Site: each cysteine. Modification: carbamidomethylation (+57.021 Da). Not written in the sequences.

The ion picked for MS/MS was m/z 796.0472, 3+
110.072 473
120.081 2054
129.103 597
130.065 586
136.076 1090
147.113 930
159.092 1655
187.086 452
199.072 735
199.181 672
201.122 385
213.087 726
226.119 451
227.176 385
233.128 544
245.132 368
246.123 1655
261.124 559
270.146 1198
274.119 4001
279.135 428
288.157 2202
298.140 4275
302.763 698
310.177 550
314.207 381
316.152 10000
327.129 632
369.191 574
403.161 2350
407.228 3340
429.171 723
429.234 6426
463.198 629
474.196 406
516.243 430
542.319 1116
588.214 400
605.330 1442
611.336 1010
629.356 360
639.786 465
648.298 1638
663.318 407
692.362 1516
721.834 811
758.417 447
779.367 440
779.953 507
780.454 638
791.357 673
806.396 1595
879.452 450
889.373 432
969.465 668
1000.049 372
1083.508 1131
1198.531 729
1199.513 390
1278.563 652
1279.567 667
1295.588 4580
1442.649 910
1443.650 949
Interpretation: [Formyl]-TSVLLSWEFPDNYNSPTPYK (strong)
Chemical formula: C111H156N24O35 | Calculated mass: 2385.1165 Da | Share of listed intensity explained: 86% | Residues whose order the peaks leave open: T1-V3, W7-E8, P16-T17
Peak labels:
b3 316.15
b4 429.23
y11 1295.59
b3-H2O 298.14
int. SW 274.12
y3 407.23
int. SWE 403.16
a3 288.16
imm F 120.08
imm W 159.09
int. SW-CO 246.12
y11^2 648.30
y7 806.40
y6 692.36
y5 605.33
y9 1083.51
b5 542.32
imm Y 136.08
b6-H2O 611.34
y12 isotope 1443.65
y1 147.11
y12 1442.65
y12^2 721.83
b2-H2O 199.07
y10 1198.53
int. PD 213.09
int. LL-CO 199.18
y8 969.47
y11-NH3 isotope 1279.57
y11-NH3 1278.56
int. PDN 327.13
int. WEF 463.20
y1-H2O 129.10
int. PY 261.12
y2 310.18
int. PY-CO 233.13
y11-NH3^2 639.79
int. LSWE 516.24
int. FPDN 474.20
int. LS 201.12
int. LL 227.18
int. LLS 314.21
b6 629.36

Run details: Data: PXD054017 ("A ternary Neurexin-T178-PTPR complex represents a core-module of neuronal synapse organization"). Species listed for the study: Mus musculus and Rattus norvegicus. Peptides were generated by digestion with trypsin.